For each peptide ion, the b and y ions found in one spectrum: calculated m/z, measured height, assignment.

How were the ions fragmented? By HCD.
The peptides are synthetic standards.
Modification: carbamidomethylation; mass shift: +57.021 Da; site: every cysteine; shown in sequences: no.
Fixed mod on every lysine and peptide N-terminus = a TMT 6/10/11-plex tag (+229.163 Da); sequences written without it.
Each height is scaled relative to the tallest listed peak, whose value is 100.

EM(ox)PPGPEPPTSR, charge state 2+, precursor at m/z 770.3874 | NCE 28
{359.213, 21.4} <b1>
{506.248, 35.7} <b2>
{557.304, 100.0} <y5>
{983.471, 42.8} <b7>
{1034.526, 21.4} <y10>

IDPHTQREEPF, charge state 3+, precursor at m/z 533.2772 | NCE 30
{263.139, 12.0} <y2>
{343.254, 2.0} <b1>
{346.700, 1.0} <b4++>
{458.281, 100.0} <b2>
{522.249, 13.0} <y8++>
{555.334, 2.0} <b3>
{570.775, 58.0} <y9++>
{668.346, 5.0} <b9++>
{805.384, 3.0} <y6>
{906.432, 14.0} <y7>
{1043.490, 1.0} <y8>

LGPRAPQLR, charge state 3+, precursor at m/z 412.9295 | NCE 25
{175.119, 93.0} <y1>
{257.161, 71.0} <y4++>
{288.203, 7.0} <y2>
{292.679, 13.0} <y5++>
{327.218, 100.0} <b4++>
{343.254, 22.0} <b1>
{362.737, 39.0} <b5++>
{400.276, 50.0} <b2>
{411.263, 5.0} <b6++>
{416.262, 10.0} <y3>
{419.256, 6.0} <y7++>
{447.767, 23.0} <y8++>
{475.293, 100.0} <b7++>
{513.314, 91.0} <y4>
{531.835, 86.0} <b8++>
{584.352, 49.0} <y5>
{949.578, 6.0} <b7>

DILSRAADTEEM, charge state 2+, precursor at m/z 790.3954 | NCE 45
{150.058, 20.0} <y1>
{279.101, 1.0} <y2>
{345.197, 100.0} <b1>
{443.271, 4.0} <b6++>
{458.281, 58.0} <b2>
{478.790, 4.0} <b7++>
{536.303, 35.0} <b8++>
{571.365, 48.0} <b3>
{586.827, 1.0} <b9++>
{651.349, 4.0} <b10++>
{658.397, 15.0} <b4>
{1009.425, 1.0} <y9>
{1071.600, 2.0} <b8>
{1122.510, 2.0} <y10>
{1235.594, 6.0} <y11>